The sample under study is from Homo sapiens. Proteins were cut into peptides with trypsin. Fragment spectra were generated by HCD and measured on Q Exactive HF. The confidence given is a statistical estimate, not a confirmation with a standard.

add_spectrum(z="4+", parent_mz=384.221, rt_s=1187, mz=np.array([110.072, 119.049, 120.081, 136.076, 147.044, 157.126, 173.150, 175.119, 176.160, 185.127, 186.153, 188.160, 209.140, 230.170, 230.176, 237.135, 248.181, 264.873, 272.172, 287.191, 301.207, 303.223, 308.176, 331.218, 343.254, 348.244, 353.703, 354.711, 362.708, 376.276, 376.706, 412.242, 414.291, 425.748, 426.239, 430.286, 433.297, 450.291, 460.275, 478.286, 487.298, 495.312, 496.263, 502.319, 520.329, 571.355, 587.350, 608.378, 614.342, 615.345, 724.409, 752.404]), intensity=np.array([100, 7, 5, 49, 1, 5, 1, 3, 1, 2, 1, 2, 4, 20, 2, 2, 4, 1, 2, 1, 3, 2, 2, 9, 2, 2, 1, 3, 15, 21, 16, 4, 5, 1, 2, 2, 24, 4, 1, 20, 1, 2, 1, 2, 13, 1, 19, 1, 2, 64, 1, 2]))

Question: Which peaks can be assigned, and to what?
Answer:
376.28  y1 +K[+229.1629]
433.30  y2 +G
520.33  y3 +S
331.22  b1 +[+229.1629]-T
478.29  b2 +F
615.35  b3 +H
308.18  b3^2+
752.40  b4 +H
376.71  b4^2+
426.24  b5^2+ +V
502.32  y3-H2O
460.28  b2-H2O
303.22  a1
450.29  a2
587.35  a3
724.41  a4
209.14  int HV-CO
237.14  int HV
110.07  imm H
120.08  imm F
136.08  imm Y
230.17  intact tag

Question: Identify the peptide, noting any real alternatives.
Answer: [+229.1629]-TFHHVYSGK[+229.1629]
Est. probability: 99%
Other candidates: none close

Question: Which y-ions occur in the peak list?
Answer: y1, y2 and y3.